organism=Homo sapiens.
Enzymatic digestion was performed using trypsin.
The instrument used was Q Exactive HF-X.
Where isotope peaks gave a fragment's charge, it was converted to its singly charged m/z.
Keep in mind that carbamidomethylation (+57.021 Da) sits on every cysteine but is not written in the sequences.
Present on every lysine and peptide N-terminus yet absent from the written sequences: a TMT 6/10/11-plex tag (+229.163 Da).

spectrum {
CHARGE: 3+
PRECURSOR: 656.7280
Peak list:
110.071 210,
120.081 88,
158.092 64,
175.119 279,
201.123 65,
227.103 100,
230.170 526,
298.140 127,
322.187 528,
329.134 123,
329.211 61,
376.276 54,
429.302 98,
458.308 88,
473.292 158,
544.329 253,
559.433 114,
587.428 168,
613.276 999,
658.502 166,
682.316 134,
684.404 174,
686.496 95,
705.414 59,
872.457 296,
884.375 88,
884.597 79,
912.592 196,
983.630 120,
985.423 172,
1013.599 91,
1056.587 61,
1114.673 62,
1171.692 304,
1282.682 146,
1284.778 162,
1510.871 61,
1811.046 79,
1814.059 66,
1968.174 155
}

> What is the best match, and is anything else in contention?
{"KVPEAMGLPEAVLR": "99%"}

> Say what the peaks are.
- 175.119: y1
- 458.308: y4
- 684.404: y6
- 1056.587: y10
- 1282.682: y12
- 587.428: b1
- 686.496: b2
- 912.592: b4
- 983.630: b5
- 1114.673: b6
- 1171.692: b7
- 1284.778: b8
- 1510.871: b10
- 158.092: y1-NH3
- 559.433: a1
- 658.502: a2
- 884.597: a4
- 1968.174: prec
- 298.140: internal-PEA
- 230.170: intact tag

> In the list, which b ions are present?
b1, b2, b4, b5, b6, b7, b8 and b10.

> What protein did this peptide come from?
Inositol 1,4,5-trisphosphate receptor-interacting protein (ITPRIP, Q8IWB1), residues 483 to 496.

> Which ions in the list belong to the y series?
y1, y4, y6, y10 and y12.